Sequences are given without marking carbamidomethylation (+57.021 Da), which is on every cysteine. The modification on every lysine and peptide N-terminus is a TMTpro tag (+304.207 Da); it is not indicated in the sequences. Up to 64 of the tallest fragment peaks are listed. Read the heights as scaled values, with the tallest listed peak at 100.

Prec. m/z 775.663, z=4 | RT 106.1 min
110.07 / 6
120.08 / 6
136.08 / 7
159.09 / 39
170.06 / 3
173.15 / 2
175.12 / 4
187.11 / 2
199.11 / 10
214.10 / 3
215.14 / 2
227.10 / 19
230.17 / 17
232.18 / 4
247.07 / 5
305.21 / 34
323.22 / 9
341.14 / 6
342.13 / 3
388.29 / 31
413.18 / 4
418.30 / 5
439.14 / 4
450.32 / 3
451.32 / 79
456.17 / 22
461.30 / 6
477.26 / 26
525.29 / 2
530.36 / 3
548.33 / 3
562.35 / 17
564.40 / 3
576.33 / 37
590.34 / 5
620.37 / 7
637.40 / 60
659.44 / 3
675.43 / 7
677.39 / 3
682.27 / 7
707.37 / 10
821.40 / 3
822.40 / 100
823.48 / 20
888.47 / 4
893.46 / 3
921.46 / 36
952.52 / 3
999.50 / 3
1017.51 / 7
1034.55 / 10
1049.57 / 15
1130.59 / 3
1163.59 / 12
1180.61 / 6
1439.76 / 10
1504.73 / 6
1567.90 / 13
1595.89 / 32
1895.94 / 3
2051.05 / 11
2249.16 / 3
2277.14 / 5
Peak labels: 451.32 is y1; 637.40 is y2; 823.48 is y3; 952.52 is y4; 1049.57 is y5; 525.29 is y5^2; 1504.73 is y9; 477.26 is b2; 576.33 is b3; 707.37 is b4; 822.40 is b5; 921.46 is b6; 1034.55 is b7; 1163.59 is b8; 1595.89 is b9; 2051.05 is b13; 2277.14 is b15; 620.37 is y2-NH3; 1017.51 is b13-NH3^2; 548.33 is a3; 893.46 is a6; 1567.90 is a9; 2249.16 is a15; 199.11 is PE-CO internal; 227.10 is PE internal; 247.07 is MD internal; 341.14 is PEN internal; 342.13 is DPE internal; 413.18 is PEW internal; 456.17 is PEND internal; 530.36 is KP internal; 562.35 is EK internal; 675.43 is IEK internal; 682.27 is PENDPE internal; 159.09 is Imm-W; 305.21 is whole tag
Suggested sequence: GDVMDVIEKPENDPEWWK (prob. 0.99)
Mods: only the fixed ones
Elemental formula: C122[13C]21H218N26[15N]6O41S
Matched intensity: 81%
Bonds covered: 13 of 17
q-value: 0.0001
Species: Mus musculus

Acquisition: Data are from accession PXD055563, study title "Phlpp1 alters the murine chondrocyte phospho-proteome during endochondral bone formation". Species sampled: Mus musculus. Recorded for this sample: material: chondrocytes; extract: total protein (unenriched); fraction: 11. Cleavage enzyme: trypsin. Acquisition was done on Orbitrap Fusion Lumos.